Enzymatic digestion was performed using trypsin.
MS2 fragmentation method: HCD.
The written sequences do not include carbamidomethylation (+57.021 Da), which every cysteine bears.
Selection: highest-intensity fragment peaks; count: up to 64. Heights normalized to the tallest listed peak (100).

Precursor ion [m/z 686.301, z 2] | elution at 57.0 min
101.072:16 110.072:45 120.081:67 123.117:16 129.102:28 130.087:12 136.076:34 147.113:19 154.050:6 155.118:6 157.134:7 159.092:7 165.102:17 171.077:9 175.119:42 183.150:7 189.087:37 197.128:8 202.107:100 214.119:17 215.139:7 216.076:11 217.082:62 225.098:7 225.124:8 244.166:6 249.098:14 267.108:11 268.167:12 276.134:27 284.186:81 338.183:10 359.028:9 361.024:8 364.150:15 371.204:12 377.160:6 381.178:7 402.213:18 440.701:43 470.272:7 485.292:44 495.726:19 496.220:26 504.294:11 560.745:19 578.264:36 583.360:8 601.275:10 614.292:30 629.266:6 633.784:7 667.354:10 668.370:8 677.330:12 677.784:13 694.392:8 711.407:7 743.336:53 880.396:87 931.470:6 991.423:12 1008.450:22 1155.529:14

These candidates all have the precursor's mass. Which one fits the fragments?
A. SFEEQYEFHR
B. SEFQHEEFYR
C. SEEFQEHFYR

Option: B; peptide: SEFQHEEFYR.

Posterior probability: 99%
Peak assignments:
m/z 175.119: y1
m/z 338.183: y2
m/z 614.292: y4
m/z 743.336: y5
m/z 880.396: y6
m/z 440.701: y6^2
m/z 1008.450: y7
m/z 1155.529: y8
m/z 578.264: y8^2
m/z 217.082: b2
m/z 364.150: b3
m/z 629.266: b5
m/z 991.423: y7-NH3
m/z 495.726: y7-H2O^2
m/z 496.220: y7-NH3^2
m/z 633.784: y9-H2O^2
m/z 189.087: a2
m/z 601.275: a5
m/z 677.784: precursor-NH3^2
m/z 249.098: int HE-H2O
m/z 267.108: int HE
m/z 276.134: int FQ
m/z 101.072: Imm-Q
m/z 110.072: Imm-H
m/z 120.081: Imm-F
m/z 136.076: Imm-Y